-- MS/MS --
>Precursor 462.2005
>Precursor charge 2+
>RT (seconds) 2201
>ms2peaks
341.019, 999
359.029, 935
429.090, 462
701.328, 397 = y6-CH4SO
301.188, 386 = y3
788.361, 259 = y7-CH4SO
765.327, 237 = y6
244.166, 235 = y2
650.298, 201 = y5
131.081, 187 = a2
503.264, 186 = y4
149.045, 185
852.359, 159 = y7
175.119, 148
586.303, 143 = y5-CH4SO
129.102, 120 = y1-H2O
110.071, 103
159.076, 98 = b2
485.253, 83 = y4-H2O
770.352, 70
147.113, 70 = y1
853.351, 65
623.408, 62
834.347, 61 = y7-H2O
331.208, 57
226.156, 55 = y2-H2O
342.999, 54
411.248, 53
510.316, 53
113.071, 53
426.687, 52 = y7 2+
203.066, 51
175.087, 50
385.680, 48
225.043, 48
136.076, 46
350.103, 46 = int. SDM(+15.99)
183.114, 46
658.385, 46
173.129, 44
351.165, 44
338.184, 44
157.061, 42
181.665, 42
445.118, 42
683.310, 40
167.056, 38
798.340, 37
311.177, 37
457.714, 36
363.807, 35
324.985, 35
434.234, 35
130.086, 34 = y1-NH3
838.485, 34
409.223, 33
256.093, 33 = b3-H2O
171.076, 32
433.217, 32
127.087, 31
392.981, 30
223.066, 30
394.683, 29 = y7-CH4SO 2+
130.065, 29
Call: ASDM(+15.99)W(+15.99)GPK (90%)
Elemental formula: C39H58N10O14S
Intensity explained: 41%
Protein: Diacylglycerol acyltransferase/mycolyltransferase Ag85A (fbpA, P9WQP3)
Protein's organism: Mycobacterium tuberculosis
Precursor neutral mass: 922.386 Da
Stretches of unproven order: none

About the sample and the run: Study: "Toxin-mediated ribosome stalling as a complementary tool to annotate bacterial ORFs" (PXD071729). Origin (species): Mycobacterium tuberculosis H37Rv. Digestion enzyme: trypsin. Mass spectrometer: Orbitrap Eclipse.